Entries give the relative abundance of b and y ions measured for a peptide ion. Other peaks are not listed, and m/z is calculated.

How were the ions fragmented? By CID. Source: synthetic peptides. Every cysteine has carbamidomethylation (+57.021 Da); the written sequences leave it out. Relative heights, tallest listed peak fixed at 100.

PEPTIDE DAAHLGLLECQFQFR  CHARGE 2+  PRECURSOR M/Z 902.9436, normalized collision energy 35
1297.636 (100) (y10);
774.393 (50) (y12++);
885.404 (49) (y6);
1127.530 (49) (y8);
1014.446 (45) (y7);
1410.720 (43) (y11);
678.357 (30) (b7);
845.430 (24) (y14++);
508.251 (23) (b5);
791.441 (23) (b8);
1240.614 (18) (y9);
809.912 (16) (y13++);
920.484 (15) (b9);
395.167 (13) (b4);
565.273 (13) (b6);
597.314 (9) (y4);
725.373 (8) (y5);
1355.641 (8) (b12);
1483.700 (8) (b13);
1080.514 (6) (b10);
1208.573 (6) (b11);
1630.768 (6) (b14);
322.187 (5) (y2);
450.246 (5) (y3);
1547.779 (2) (y12);
620.811 (1) (y9++)

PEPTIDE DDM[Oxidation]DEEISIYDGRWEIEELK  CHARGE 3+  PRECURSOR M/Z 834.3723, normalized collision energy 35
819.412 (100) (y13++);
1062.510 (83) (y17++);
875.954 (65) (y14++);
719.354 (61) (y11++);
940.475 (60) (y15++);
1004.997 (47) (y16++);
1136.028 (27) (y18++);
580.309 (14) (y9++);
751.209 (13) (b6);
637.822 (12) (y10++);
864.293 (12) (b7);
775.896 (9) (y12++);
378.097 (7) (b3);
622.166 (7) (b5);
493.124 (6) (b4);
778.315 (6) (b13++);
1064.409 (5) (b9);
631.366 (4) (y5);
951.325 (4) (b8);
389.239 (3) (y3);
518.282 (3) (y4);
760.409 (3) (y6);
946.488 (3) (y7);
473.748 (2) (y7++);
551.798 (2) (y8++);
935.875 (2) (b15++);
992.417 (2) (b16++);
1102.589 (2) (y8);
1121.460 (2) (b18++);
1159.611 (2) (y9);
260.197 (1) (y2);
1056.939 (1) (b17++)

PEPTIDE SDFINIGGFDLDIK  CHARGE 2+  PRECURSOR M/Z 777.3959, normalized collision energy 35
864.446 (100) (y8);
690.346 (36) (b6);
1091.573 (34) (y10);
977.530 (19) (y9);
807.425 (18) (y7);
350.135 (10) (b3);
577.262 (8) (b5);
603.335 (8) (y5);
676.366 (8) (y12++);
463.219 (6) (b4);
1204.657 (6) (y11);
1407.679 (6) (b13);
375.224 (5) (y3);
488.308 (5) (y4);
750.403 (5) (y6);
1294.595 (5) (b12);
747.367 (4) (b7);
1179.568 (4) (b11);
951.457 (3) (b9);
260.197 (2) (y2);
1066.484 (2) (b10);
804.389 (1) (b8)

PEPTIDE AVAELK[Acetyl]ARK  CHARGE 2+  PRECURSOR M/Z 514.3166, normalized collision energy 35
429.264 (100) (y7++);
857.520 (44) (y7);
657.441 (33) (y5);
544.357 (29) (y4);
374.251 (18) (y3);
786.483 (17) (y6);
478.798 (16) (y8++);
881.520 (16) (b8);
171.113 (11) (b2);
393.745 (10) (y6++);
371.193 (8) (b4);
242.150 (7) (b3);
484.277 (7) (b5);
441.264 (6) (b8++);
329.224 (5) (y5++);
654.382 (5) (b6);
303.214 (4) (y2);
327.695 (2) (b6++);
725.419 (2) (b7)

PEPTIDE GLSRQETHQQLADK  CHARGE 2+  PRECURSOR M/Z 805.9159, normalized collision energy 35
732.863 (100) (b13++);
675.350 (24) (b12++);
639.831 (23) (b11++);
583.289 (20) (b10++);
909.454 (14) (b8);
671.347 (11) (b6);
1037.512 (11) (b9);
940.485 (6) (y8);
1165.571 (6) (b10);
1278.655 (6) (b11);
519.260 (5) (b9++);
574.320 (5) (y5);
702.378 (5) (y6);
772.395 (5) (b7);
446.261 (4) (y4);
333.177 (3) (y3);
839.437 (3) (y7);
1349.692 (3) (b12);
414.246 (2) (b4);
542.305 (2) (b5);
677.347 (2) (y11++);
720.863 (2) (y12++);
1464.719 (2) (b13)

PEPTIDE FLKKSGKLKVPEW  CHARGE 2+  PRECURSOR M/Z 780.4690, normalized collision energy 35
1129.746 (100) (b10);
678.424 (46) (b12++);
431.193 (45) (y3);
1043.588 (21) (y9);
650.393 (20) (y11++);
1030.677 (18) (b9);
1171.683 (16) (y10);
771.440 (11) (y6);
530.261 (10) (y4);
613.903 (10) (b11++);
902.582 (8) (b8);
658.356 (7) (y5);
956.556 (7) (y8);
517.350 (5) (b4);
565.376 (5) (b10++);
604.382 (5) (b5);
789.498 (4) (b7);
586.345 (3) (y10++);
706.935 (3) (y12++);
389.255 (2) (b3);
661.403 (2) (b6);
899.535 (2) (y7);
1299.778 (2) (y11);
334.140 (1) (y2)

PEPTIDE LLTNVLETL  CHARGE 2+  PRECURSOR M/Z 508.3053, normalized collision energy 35
541.334 (100) (b5);
475.276 (96) (y4);
654.419 (71) (b6);
362.192 (45) (y3);
783.461 (27) (b7);
233.150 (21) (y2);
884.509 (18) (b8);
328.223 (4) (b3);
574.345 (4) (y5);
688.388 (4) (y6);
902.519 (4) (y8);
227.175 (2) (b2);
789.435 (2) (y7)

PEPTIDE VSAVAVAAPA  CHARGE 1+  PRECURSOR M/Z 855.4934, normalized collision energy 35
669.393 (100) (y8);
598.356 (11) (y7);
499.287 (7) (y6);
527.319 (4) (b6);
428.250 (3) (y5);
766.446 (2) (b9)